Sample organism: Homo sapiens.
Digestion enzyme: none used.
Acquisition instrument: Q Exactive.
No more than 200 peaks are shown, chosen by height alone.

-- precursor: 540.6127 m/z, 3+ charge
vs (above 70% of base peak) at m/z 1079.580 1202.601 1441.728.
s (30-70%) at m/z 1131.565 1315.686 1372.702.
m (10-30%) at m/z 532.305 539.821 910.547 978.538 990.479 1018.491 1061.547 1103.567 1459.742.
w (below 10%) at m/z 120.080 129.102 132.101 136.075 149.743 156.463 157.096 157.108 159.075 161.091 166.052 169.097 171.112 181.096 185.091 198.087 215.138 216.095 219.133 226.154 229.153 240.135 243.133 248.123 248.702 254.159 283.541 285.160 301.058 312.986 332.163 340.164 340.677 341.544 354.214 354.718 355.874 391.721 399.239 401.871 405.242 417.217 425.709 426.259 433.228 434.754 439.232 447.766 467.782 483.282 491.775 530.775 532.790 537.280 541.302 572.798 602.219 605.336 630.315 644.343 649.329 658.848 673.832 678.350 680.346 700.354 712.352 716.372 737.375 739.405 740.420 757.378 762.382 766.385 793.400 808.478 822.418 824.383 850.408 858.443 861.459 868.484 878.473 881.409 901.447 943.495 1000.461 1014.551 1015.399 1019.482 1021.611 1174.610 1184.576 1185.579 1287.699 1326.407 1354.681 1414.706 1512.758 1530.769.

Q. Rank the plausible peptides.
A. SPRGPGQGSGHLAIGSAA
Reliability: confident

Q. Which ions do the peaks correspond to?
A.
y2: 161.091
y3: 248.123
y8: 739.405
b2: 185.091
b7: 680.346
b7++: 340.677
b8: 737.375
b10: 881.409
b11: 1018.491
b12: 1131.565
b13: 1202.601
b14: 1315.686
b15: 1372.702
b16: 1459.742
b17: 1530.769
y10-H2O++: 433.228
b7-NH3++: 332.163
b11-H2O: 1000.461
b13-H2O: 1184.576
b14-H2O++: 649.329
b15-H2O: 1354.681
b15-NH3++: 678.350
b16-H2O: 1441.728
b17-H2O: 1512.758
b17-NH3++: 757.378
a2: 157.096
a11: 990.479
a12: 1103.567
a13: 1174.610
SA internal: 159.075
IG internal: 171.112
PR internal: 254.159
GPGQ internal: 340.164
b13-H2O isotope: 1185.579

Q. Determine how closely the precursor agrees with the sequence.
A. m/z calculated: 540.6131. Resulting error: -0.8 ppm.

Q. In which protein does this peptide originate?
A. Arf-GAP with coiled-coil, ANK repeat and PH domain-containing protein 1 (ACAP1, Q15027), residues 371 to 388.

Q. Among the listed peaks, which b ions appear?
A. b2, b7, b8, b10, b11, b12, b13, b14, b15, b16 and b17.

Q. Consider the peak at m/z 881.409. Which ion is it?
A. At m/z 881.409: b10, corresponding to the first 10 residues (SPRGPGQGSG), charge 1+.